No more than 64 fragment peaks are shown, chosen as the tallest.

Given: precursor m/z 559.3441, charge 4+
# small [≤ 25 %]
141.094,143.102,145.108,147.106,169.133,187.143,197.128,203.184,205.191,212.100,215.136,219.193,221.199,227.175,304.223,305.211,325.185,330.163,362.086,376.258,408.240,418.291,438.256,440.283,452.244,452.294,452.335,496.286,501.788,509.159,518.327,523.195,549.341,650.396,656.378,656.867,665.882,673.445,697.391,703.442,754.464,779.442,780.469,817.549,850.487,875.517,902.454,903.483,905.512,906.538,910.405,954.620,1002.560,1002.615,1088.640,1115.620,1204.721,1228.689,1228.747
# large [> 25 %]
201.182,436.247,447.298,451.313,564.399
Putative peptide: (+304.21)-RESPEVLLTLDILK(+304.21), 0.90
Modified residues: an iTRAQ 8-plex tag on the N-terminus and an iTRAQ 8-plex tag on K14
Molecular formula: C87[13C]14H176N24[15N]2O29
Calculated mass: 2233.3507 Da
Mass error: -1.5 ppm
Cleavages seen: 6 of 13
Order taken from the database: R1-E5, L8-D11
Identified fragments: 305.211 (whole tag); 330.163 (int. TLD); 451.313 (y1); 452.244 (b5^2); 501.788 (b6^2); 564.399 (y2); 656.378 (b9-H2O^2); 656.867 (b9-NH3^2); 779.442 (b11^2); 903.483 (b5); 1002.560 (b6); 1115.620 (b7)

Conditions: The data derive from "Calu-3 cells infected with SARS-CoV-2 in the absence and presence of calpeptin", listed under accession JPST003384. The origin of the sample is Homo sapiens. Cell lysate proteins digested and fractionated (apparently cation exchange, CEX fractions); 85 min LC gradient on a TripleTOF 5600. Recorded for this sample: strain: Calu-3; material: cells. Digest: trypsin. Acquisition instrument: TripleTOF 5600.